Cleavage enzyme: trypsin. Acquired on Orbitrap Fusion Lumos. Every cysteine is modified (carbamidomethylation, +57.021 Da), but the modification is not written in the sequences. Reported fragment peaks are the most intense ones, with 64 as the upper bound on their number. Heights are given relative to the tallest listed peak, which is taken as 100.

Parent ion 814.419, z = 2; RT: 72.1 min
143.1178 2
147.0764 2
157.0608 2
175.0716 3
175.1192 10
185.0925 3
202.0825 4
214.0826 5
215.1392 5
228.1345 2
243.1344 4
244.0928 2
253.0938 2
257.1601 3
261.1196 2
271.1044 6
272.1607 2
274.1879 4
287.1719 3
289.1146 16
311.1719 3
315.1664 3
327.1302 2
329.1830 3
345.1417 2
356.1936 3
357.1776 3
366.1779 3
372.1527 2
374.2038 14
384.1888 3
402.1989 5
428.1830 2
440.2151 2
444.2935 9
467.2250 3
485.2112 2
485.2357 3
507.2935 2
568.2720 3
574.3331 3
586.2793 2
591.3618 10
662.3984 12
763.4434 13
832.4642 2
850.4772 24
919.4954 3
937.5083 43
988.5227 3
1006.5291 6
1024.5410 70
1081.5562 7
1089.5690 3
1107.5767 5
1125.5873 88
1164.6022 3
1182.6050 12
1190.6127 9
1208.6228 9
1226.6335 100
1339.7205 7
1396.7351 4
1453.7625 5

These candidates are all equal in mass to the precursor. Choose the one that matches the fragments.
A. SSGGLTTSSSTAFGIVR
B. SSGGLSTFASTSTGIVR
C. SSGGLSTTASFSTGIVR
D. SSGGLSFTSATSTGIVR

Answer: A

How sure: 99%
Explained peaks:
175.1192  y1 +R
274.1879  y2 +V
444.2935  y4 +GI
591.3618  y5 +F
662.3984  y6 +A
763.4434  y7 +T
850.4772  y8 +S
937.5083  y9 +S
1024.5410  y10 +S
1125.5873  y11 +T
1226.6335  y12 +T
1339.7205  y13 +L
1396.7351  y14 +G
1453.7625  y15 +G
175.0716  b2 +SS
289.1146  b4 +GG
402.1989  b5 +L
257.1601  y2-NH3
574.3331  y5-NH3
832.4642  y8-H2O
919.4954  y9-H2O
1006.5291  y10-H2O
1107.5767  y11-H2O
1208.6228  y12-H2O
157.0608  b2-H2O
214.0826  b3-H2O
271.1044  b4-H2O
384.1888  b5-H2O
485.2357  b6-H2O
586.2793  b7-H2O
147.0764  a2
261.1196  a4
374.2038  a5
202.0825  SGG internal
215.1392  LT internal
228.1345  GGL internal
272.1607  GLT internal
315.1664  SGGL internal
329.1830  GGLT internal